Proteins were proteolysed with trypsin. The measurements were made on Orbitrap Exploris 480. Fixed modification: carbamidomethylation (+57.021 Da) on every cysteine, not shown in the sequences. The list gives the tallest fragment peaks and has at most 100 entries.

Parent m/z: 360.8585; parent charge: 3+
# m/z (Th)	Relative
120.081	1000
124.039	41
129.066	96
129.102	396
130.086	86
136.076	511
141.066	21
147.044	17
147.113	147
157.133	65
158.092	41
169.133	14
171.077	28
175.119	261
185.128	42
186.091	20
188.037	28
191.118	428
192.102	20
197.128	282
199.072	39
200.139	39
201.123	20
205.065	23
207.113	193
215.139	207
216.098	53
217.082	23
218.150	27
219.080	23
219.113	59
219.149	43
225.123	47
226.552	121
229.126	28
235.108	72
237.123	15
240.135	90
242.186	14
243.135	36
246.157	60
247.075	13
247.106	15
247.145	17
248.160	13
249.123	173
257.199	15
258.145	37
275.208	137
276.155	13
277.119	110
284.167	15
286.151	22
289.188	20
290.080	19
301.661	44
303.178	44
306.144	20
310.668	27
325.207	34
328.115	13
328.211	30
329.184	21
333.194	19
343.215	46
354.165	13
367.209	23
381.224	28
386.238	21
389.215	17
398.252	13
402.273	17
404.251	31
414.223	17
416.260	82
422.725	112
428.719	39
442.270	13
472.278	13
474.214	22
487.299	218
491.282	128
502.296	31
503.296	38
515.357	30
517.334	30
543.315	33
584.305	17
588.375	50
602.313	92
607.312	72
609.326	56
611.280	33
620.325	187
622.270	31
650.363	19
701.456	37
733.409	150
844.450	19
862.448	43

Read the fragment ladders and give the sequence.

The precursor sits at m/z 360.8585 with charge 3+, so the neutral mass is 1079.554 Da.

y ions, from the C-terminus, starting at water plus a proton (19.018):
y1 147.113: +128.095 = K
y2 275.208: +128.095 = K
y3 404.251: +129.043 = E
y4 491.282: +87.031 = S
y5 620.325: +129.043 = E
y6 733.409: +113.084 = L/I
y7 862.448: +129.039 = E
Remaining mass between the last y ion and MH+: 218.11 = a gap consistent with A + F

Partial sequence: <gap 218.11>ELESEKK. Leu and Ile weigh the same, so both are written L.

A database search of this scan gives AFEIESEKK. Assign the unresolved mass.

218.11 Da is AF, whose residues add up to 218.106.
Whole peptide: calculated 1079.550 Da, measured 1079.554.

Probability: 99%
Assigned peaks: 120.08 -> immonium F | 129.10 -> y1-H2O | 130.09 -> y1-NH3 | 147.11 -> y1 | 191.12 -> a2 | 219.11 -> b2 | 257.20 -> y2-H2O | 275.21 -> y2 | 301.66 -> y5-H2O^2 | 310.67 -> y5^2 | 367.21 -> y6^2 | 386.24 -> y3-H2O | 404.25 -> y3 | 422.73 -> y7-H2O^2 | 491.28 -> y4 | 602.31 -> y5-H2O | 620.33 -> y5 | 733.41 -> y6 | 844.45 -> y7-H2O | 862.45 -> y7